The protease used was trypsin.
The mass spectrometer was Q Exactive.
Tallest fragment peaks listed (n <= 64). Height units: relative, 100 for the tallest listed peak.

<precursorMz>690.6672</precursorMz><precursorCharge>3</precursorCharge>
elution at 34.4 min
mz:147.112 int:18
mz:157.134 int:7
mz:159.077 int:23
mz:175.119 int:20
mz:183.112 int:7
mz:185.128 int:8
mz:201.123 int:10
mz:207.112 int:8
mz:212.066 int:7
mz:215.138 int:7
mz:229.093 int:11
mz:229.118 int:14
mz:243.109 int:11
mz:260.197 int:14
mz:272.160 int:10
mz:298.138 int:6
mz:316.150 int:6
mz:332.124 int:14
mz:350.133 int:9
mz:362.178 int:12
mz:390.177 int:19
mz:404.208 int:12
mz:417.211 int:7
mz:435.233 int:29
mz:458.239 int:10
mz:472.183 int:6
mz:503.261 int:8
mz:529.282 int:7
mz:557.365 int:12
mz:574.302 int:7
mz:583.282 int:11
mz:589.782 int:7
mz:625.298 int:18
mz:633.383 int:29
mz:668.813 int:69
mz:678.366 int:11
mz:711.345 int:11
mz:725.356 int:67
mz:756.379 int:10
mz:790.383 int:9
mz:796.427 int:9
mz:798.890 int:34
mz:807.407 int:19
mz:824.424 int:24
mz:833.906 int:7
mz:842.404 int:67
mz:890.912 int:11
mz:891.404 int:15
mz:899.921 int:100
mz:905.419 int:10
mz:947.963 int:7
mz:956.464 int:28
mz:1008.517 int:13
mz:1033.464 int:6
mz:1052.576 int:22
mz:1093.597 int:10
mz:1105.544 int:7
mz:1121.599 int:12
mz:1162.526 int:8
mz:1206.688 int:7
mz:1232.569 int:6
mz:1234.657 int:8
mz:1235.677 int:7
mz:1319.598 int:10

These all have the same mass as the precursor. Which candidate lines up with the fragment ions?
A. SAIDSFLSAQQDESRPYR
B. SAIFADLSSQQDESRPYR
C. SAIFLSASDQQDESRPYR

Select A (SAIDSFLSAQQDESRPYR). Matched ions (b and y): 15 for A, 10 for B and 10 for C.

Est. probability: 0.99
Ion assignments:
157.13 internal AI-CO
159.08 b_2
175.12 y_1
183.11 internal LS-H2O
185.13 internal AI
201.12 internal LS
229.12 internal ID
272.16 b_3
298.14 internal IDS-H2O
316.15 internal IDS
332.12 internal DSF-H2O
350.13 internal DSF
404.21 y_6^2
435.23 y_3
574.30 y_4-NH3
589.78 y_9^2
625.30 y_10^2
668.81 y_11^2
678.37 y_5
725.36 y_12^2
790.38 y_6-NH3
798.89 y_13^2
807.41 y_6
842.40 y_14^2
890.91 y_15-H2O^2
891.40 y_15-NH3^2
899.92 y_15^2
956.46 y_16^2
1033.46 y_8-NH3
1232.57 y_10-NH3
1319.60 y_11-NH3